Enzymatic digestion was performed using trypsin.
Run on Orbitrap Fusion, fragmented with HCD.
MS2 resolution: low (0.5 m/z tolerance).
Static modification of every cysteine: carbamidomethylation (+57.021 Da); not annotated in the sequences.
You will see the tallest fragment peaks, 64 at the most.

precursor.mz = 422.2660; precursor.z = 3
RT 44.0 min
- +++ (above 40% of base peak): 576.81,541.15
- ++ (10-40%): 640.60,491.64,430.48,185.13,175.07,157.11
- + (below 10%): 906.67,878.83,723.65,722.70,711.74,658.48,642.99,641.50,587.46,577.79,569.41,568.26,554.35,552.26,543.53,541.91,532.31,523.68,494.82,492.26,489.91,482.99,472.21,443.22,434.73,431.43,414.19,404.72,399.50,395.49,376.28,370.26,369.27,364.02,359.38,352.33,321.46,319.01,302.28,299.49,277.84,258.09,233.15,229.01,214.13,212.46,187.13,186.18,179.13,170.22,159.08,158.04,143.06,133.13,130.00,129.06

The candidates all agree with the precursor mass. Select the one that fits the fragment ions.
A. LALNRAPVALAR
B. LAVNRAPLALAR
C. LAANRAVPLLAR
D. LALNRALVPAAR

B
Looking at matched b and y ions, we get 8 for A, 15 for B, 10 for C and 8 for D.

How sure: firm
Peaks accounted for: 175.07 y1 | 359.38 y3 | 430.48 y4 | 543.53 y5 | 640.60 y6 | 434.73 y8^2+ | 491.64 y9^2+ | 541.15 y10^2+ | 576.81 y11^2+ | 185.13 b2 | 554.35 b5 | 722.70 b7 | 906.67 b9 | 157.11 y1-H2O or a2 | 532.31 y10-H2O^2+ or y10-NH3^2+ | 431.43 y4 iso1 | 641.50 y6 iso1